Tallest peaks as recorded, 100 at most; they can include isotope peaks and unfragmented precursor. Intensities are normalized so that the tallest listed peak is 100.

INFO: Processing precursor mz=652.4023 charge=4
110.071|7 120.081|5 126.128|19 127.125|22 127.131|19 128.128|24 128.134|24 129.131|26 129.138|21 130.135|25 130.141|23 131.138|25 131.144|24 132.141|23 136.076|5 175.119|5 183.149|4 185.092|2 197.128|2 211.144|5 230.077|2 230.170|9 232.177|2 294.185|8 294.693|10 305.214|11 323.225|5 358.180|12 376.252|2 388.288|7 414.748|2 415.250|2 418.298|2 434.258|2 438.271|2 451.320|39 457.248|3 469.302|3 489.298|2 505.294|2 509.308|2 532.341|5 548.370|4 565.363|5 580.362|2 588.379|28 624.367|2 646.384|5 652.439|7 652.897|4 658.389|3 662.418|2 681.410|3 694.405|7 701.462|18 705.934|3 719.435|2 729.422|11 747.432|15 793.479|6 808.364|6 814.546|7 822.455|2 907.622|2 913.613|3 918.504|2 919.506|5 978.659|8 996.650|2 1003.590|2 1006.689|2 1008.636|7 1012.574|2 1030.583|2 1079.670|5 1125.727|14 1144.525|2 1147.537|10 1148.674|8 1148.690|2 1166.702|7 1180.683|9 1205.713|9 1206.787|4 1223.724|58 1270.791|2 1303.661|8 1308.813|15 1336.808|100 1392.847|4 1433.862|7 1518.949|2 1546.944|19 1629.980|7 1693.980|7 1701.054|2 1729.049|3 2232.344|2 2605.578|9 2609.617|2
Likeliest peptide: [+304.2071]-K[+304.2071]EAAASGLPLM[+15.9949]VIIHK[+304.2071]
Match probability: 99%
Theoretical neutral mass: 2605.5811 Da
Mass error: -0.4 ppm
Intensity explained: 73%
Cleavages seen: 13 of 15
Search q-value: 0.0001
Protein: Thioredoxin domain-containing protein 12 (Txndc12, Q9CQU0)
Protein positions: 46-61
Neutral mass: 2605.580 Da
Stretches of unproven order: K1-A3
Ion assignments: immonium H (110.071), tag reporter (126.128), tag reporter (127.125), tag reporter (127.131), tag reporter (128.128), tag reporter (128.134), tag reporter (129.131), tag reporter (129.138), tag reporter (130.135), tag reporter (130.141), tag reporter (131.138), tag reporter (131.144), tag reporter (132.141), LP-28 internal (183.149), LP internal (211.144), y2^2+ (294.693), tag ion (305.214), PLM[+15.9949] internal (358.180), y1 (451.320), PLM[+15.9949]V internal (457.248), b3^2+ (469.302), y2 (588.379), y3 (701.462), b15^3+ (719.435), y4 (814.546), y5 (913.613), y6-64 (996.650), b4 (1008.636), b5 (1079.670), b6-18 (1148.690), b6 (1166.702), b7-18 (1205.713), y8-64 (1206.787), b7 (1223.724), y8 (1270.791), a8 (1308.813), b8 (1336.808), b9 (1433.862), a10 (1518.949), b10 (1546.944), b11-64 (1629.980), b11 (1693.980), b12-64 (1729.049)
Probably mixed in: [+304.2071]-AGVNTVTTLVENK[+304.2071] [z=3] - b3 (532.341), y2 (565.363), b4 (646.384), y3 (694.405), b5 (747.432), y4 (793.479)

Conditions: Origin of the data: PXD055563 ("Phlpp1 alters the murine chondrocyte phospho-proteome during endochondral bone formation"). The origin of the sample is Mus musculus. The sample: material: chondrocytes; extract: total protein (unenriched); fraction: 08. The proteins underwent trypsin digestion. Measurements were performed with Orbitrap Fusion Lumos as the instrument.